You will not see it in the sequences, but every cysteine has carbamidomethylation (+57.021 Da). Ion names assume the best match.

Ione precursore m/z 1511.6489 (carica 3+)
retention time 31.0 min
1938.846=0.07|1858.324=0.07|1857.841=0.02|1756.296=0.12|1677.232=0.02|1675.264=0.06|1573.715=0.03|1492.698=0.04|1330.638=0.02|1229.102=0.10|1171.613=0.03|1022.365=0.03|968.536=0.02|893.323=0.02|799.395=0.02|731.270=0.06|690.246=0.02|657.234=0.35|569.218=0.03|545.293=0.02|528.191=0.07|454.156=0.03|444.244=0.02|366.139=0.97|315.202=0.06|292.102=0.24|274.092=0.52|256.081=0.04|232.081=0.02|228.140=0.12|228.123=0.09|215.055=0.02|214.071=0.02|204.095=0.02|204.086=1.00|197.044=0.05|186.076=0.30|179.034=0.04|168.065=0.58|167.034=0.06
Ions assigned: y3 +PAK (315.202) | y4 +E (444.244) | y5 +T (545.293) | y9 (968.536) | b8 (799.395) | ox HexNAc-2H2O (168.065) | ox HexNAc-H2O (186.076) | ox HexNAc (204.086) | ox NeuAc-H2O (274.092) | ox NeuAc (292.102) | ox HexHexNAc (366.139) | ox Hex2HexNAc (528.191) | ox HexHexNAcNeuAc (657.234) | Y1^2 (1229.102) | Y2^2 (1330.638) | Y4^2 (1492.698) | Y5^2 (1573.715)
Leading candidate: ADGTVNQIEGEATPVN[+2278.8092]LTEPAK
Certainty: highly likely
PTMs: an N-glycan of composition HexNAc5Hex6NeuAc1 on N16 | Monoisotopic mass: 4531.9217 Da | Precursor mass error: +0.7 ppm | Share of listed intensity explained: 80% | Measured neutral mass: 4531.925 Da | Residues whose order the peaks leave open: A1-I8, E9-T13, P14-L17, P20-K22

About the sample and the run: Experimental condition: material: serum. Proteins were digested with trypsin. The technique used to fragment the peptides was HCD.